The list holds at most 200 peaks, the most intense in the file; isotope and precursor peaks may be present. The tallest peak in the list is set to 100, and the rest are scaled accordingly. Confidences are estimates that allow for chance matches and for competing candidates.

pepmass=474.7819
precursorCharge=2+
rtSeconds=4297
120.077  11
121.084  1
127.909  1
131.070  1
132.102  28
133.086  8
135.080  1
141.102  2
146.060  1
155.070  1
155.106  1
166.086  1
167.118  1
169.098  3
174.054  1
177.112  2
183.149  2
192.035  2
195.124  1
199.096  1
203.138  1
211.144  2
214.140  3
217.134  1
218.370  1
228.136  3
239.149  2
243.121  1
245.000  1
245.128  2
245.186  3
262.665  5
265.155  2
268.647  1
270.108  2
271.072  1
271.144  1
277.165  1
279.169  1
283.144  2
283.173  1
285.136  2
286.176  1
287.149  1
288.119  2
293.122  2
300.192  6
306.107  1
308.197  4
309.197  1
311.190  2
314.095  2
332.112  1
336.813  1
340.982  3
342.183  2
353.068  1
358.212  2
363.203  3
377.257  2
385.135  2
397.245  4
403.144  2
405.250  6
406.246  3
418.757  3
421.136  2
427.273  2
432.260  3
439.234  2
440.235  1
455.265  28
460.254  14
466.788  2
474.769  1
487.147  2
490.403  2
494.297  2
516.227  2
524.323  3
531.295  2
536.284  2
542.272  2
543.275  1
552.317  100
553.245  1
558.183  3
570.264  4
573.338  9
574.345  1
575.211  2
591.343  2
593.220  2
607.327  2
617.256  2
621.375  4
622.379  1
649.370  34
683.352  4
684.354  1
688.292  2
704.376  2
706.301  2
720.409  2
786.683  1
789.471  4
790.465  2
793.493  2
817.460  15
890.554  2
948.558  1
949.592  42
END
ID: LPFPPPPAL (high)
Mods: none
Elemental formula: C49H73N9O10
Precursor error: +1.3 ppm
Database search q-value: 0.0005
Source protein: Constitutive coactivator of PPAR-gamma-like protein 1 (FAM120A, Q9NZB2)
Species: Homo sapiens
Observed mass: 947.549 Da
Residues whose order the peaks leave open: L1-P2
Peak annotations: 132.102 y1, 141.102 internal-PA-CO, 169.098 internal-PA, 183.149 a2, 203.138 y2, 211.144 b2, 217.134 internal-PF-CO, 245.128 internal-PF, 300.192 y3, 342.183 internal-PFP, 358.212 b3, 363.203 internal-PPPA, 397.245 y4, 427.273 a4, 439.234 internal-PFPP, 440.235 internal-PFPP 13C, 455.265 b4, 460.254 internal-PPPPA, 494.297 y5, 524.323 a5, 536.284 internal-PFPPP, 552.317 b5, 591.343 y6, 621.375 a6, 622.379 a6 13C, 649.370 b6, 817.460 b8, 948.558 precursor

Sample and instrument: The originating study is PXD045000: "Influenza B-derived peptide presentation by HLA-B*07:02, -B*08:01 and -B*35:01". This sample is of Homo sapiens origin. Sample conditions: strain: C1R.B*07:02; material: B-lymphoblastoid cells; genotype: transfected with HLA-B*07:02; treatment: uninfected; extract: HLA class I peptides immunopurified with W6/32 antibody; fraction: pool 7. The peptides went into the measurement without being digested by a protease. Data acquired on Q Exactive.